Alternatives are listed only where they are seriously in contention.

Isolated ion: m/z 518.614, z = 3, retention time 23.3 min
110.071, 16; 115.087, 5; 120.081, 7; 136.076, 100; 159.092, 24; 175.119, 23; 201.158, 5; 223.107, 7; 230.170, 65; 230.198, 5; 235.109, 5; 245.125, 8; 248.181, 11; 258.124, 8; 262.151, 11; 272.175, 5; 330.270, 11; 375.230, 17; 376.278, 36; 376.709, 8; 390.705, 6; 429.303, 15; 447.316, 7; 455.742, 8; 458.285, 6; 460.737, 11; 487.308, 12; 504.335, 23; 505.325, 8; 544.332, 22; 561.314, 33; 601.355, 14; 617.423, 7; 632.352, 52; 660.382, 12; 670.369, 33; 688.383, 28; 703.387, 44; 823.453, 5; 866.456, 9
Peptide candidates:
1) K[TMT6plex]ADGSYAAWLSR [very strong, 99%]
PTMs: a TMT 6/10/11-plex tag on K1 | Molecular formula: C67[13C]4H109N18[15N]O20 | Monoisotopic mass: 1552.8201 Da | Share of listed intensity explained: 71% | Bond coverage: 10 of 11 | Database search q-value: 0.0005 | Stretches of unproven order: K1-A2
Marked peaks:
ion	m/z
Imm-Y	136.076
Imm-W	159.092
y1	175.119
intact tag	230.170
internal YA	235.109
y2-NH3	245.125
internal AW	258.124
y2	262.151
a1	330.270
y3	375.230
b2	429.303
b3	544.332
y4	561.314
b4	601.355
y5	632.352
b5-H2O	670.369
b5	688.383
y6	703.387
y7	866.456

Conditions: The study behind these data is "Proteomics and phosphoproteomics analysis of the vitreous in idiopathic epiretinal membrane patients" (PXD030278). Species: Homo sapiens. Experimental condition: material: vitreous humor. Proteins were subjected to digestion with trypsin. Tandem mass spectra were obtained on Orbitrap Exploris 480 by means of HCD fragmentation.